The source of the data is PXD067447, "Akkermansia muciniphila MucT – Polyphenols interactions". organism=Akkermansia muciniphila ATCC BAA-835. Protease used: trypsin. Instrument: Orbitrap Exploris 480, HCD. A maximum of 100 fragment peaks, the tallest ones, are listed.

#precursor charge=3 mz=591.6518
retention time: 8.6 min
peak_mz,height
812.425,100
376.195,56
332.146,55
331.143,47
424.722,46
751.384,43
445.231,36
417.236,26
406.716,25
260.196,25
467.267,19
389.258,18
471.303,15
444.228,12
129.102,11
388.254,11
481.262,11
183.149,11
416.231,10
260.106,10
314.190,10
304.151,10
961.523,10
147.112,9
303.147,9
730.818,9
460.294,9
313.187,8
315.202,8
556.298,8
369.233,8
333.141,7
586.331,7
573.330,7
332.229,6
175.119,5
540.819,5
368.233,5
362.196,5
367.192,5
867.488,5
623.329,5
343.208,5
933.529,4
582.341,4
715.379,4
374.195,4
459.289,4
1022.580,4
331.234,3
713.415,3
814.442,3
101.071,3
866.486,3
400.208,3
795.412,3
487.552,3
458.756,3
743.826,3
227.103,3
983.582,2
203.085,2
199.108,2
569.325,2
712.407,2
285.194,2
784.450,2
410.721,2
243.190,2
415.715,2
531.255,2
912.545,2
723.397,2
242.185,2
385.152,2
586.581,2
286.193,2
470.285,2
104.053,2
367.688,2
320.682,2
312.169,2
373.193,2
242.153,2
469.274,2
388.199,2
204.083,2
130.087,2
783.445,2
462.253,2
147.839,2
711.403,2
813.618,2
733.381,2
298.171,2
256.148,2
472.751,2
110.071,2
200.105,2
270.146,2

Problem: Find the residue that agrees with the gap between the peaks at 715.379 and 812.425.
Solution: Here the gap is 97.046, a match for proline (P) with its residue mass of 97.053.

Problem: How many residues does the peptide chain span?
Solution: The peptide has 15 residues.

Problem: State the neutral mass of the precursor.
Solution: (m/z − 1.00728) × 3 = 1771.934 Da.

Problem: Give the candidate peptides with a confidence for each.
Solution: THREVQPIPEDKPAR
Probability: 99%

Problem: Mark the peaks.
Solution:
y7: 812.425
b6++: 376.195
b7++: 424.722
b6: 751.384
y7++: 406.716
y4: 471.303
b8++: 481.262
b8: 961.523
y5: 586.331
y1: 175.119
b6-H2O++: 367.192
b5: 623.329
y3: 343.208
a8: 933.529
y6: 715.379
imm Q: 101.071
b7-H2O++: 415.715
b5++: 312.169
b6-H2O: 733.381
b8-NH3++: 472.751
imm H: 110.071
Another precursor seems to contribute: TPAKAPEAVPAK (2+), giving y1 147.112, b2 199.108, b3 270.146, y3 315.202, b5 469.274, y7 711.403